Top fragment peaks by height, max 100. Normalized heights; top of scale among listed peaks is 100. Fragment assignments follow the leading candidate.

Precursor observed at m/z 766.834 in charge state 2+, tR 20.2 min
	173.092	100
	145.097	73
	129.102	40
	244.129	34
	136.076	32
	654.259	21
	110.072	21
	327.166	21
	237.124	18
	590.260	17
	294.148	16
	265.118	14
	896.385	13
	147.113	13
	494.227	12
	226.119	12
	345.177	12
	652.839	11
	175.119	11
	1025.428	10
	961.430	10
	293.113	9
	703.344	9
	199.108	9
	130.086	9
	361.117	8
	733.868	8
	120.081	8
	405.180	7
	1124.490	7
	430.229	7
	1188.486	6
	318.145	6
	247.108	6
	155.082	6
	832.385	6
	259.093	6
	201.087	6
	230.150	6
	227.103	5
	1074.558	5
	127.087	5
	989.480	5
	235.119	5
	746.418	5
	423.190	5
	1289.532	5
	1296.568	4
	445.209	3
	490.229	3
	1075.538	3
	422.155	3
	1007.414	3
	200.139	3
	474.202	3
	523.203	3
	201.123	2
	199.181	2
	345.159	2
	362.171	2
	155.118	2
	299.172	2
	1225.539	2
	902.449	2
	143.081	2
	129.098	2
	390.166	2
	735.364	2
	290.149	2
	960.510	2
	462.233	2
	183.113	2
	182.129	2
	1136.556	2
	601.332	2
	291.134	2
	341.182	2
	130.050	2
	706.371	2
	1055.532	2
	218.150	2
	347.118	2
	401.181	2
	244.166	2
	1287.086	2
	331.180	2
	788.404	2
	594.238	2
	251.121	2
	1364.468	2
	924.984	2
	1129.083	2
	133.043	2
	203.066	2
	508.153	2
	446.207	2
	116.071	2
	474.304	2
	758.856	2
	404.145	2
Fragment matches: 129.102 (y1-H2O) | 130.086 (y1-NH3) | 133.043 (C(cam) immonium) | 136.076 (Y immonium) | 143.081 (int(AA)) | 145.097 (a2) | 147.113 (y1) | 155.082 (b2-H2O) | 173.092 (b2) | 201.087 (int(AE)) | 226.119 (b3-H2O) | 230.150 (y2-CH4SO) | 237.124 (int(TY-CO)) | 244.129 (b3) | 247.108 (int(TY-H2O)) | 259.093 (int(EE)) | 265.118 (int(TY)) | 293.113 (int(YE)) | 294.148 (y2) | 327.166 (b4-H2O) | 345.159 (int(IC[+57.0215]A)) | 345.177 (b4) | 361.117 (int(C[+57.0215]AE)) | 404.145 (int(YEE-H2O)) | 405.180 (y3-H2O) | 422.155 (int(YEE)) | 423.190 (y3) | 430.229 (y4-CH4SO) | 474.202 (int(EIC[+57.0215]A)) | 490.229 (b5-H2O) | 494.227 (y4) | 508.153 (int(C[+57.0215]AEM[+15.9949])) | 523.203 (int(TYEE)) | 590.260 (y5-CH4SO) | 654.259 (y5) | 703.344 (y6-CH4SO) | 832.385 (y7-CH4SO) | 896.385 (y7) | 961.430 (y8-CH4SO) | 1007.414 (y8-H2O) | 1025.428 (y8) | 1124.490 (y9-CH4SO) | 1188.486 (y9) | 1225.539 (y10-CH4SO) | 1289.532 (y10) | 1296.568 (y11-CH4SO)
ID: TAATYEEIC[+57.0215]AEM[+15.9949]K, confident, 99%
Molecular formula: C63H101N15O25S2; Monoisotopic mass: 1531.6534 Da; Share of listed intensity explained: 77%; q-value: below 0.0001; Source protein: Glyceraldehyde-3-phosphate dehydrogenase (gap, B6ENP0); Taxon: Aliivibrio salmonicida; Order not shown by the fragments: T1-A2, E7-I8
Likely interfering peptide: SDSGINDVSDLAGKR (2+), giving 175.119 (y1) | 203.066 (b2) | 347.118 (b4) | 746.418 (y7) | 960.510 (y9) | 1074.558 (y10)

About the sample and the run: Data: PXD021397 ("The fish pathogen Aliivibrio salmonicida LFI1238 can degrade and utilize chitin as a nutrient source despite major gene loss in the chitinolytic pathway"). In terms of species, the sample is from Aliivibrio salmonicida LFI1238. Conditions of this sample: strain: LFI1238; medium: minimal medium with 1% beta-chitin as sole carbon source; time: mid-exponential phase. Proteins were cut into peptides with trypsin. These are HCD spectra acquired on Q Exactive.